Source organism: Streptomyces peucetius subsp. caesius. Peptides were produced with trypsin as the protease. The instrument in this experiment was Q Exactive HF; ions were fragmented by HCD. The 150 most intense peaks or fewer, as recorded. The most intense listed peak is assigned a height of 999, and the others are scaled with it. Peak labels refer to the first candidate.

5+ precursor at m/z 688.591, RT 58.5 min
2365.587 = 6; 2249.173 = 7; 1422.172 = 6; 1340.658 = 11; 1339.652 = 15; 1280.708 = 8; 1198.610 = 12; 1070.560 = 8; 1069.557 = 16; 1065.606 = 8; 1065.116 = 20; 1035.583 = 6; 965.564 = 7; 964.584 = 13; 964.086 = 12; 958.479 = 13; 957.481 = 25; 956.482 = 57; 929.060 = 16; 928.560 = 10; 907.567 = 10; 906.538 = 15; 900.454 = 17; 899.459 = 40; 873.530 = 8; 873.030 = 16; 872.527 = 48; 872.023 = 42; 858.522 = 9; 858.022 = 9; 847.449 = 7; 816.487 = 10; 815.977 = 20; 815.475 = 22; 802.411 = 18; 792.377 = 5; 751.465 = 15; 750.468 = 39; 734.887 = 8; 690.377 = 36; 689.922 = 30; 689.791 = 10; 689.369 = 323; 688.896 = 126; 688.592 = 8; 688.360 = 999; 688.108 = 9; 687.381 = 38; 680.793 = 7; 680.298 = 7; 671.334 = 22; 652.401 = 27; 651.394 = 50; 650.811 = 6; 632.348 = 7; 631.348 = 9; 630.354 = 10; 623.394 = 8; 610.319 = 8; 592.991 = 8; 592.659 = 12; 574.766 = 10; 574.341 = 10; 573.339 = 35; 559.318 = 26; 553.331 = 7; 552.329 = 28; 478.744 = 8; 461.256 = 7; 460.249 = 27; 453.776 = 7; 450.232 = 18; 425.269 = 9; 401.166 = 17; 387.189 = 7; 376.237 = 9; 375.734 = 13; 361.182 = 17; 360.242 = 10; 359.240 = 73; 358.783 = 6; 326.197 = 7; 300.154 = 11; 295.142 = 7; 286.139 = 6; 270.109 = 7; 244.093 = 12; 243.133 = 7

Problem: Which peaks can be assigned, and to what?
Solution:
mz,ion
361.182,y3 +ADR
460.249,y4 +V
559.318,y5 +V
630.354,y6 +A
802.411,y8 +DG
899.459,y9 +P
450.232,y9 2+
956.482,y10 +G
478.744,y10 2+
1069.557,y11 +L
1198.610,y12 +E
552.329,b6
651.394,b7 +V
326.197,b7 2+
750.468,b8 +V
375.734,b8 2+
425.269,b9 2+ +V
906.538,b10 +G
453.776,b10 2+
815.475,b18 2+
872.023,b19 2+ +L
928.560,b20 2+ +L
964.086,b21 2+ +A
688.592,prec 5+
243.133,internal IE
244.093,internal DGA
270.109,internal GPD
286.139,internal VAD
300.154,internal GIE
387.189,internal SGIE
553.331,internal PATGLL
376.237,b8 2+ 13C
461.256,y4 13C
652.401,b7 13C
751.465,b8 13C
815.977,b18 2+ 13C
872.527,b19 2+ 13C
873.030,b19 2+ 13C2
873.530,b19 2+ 13C3
900.454,y9 13C
929.060,b20 2+ 13C
957.481,y10 13C
958.479,y10 13C2
964.584,b21 2+ 13C
1070.560,y11 13C

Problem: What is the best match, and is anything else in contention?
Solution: RVPAGAVVVGIGARPATGLLAGSGIELGPDGAVVADR [99%]

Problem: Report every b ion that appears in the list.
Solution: b6, b7, b8, b9, b10, b18, b19, b20 and b21.

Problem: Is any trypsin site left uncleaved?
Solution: The peptide has 1, after R1.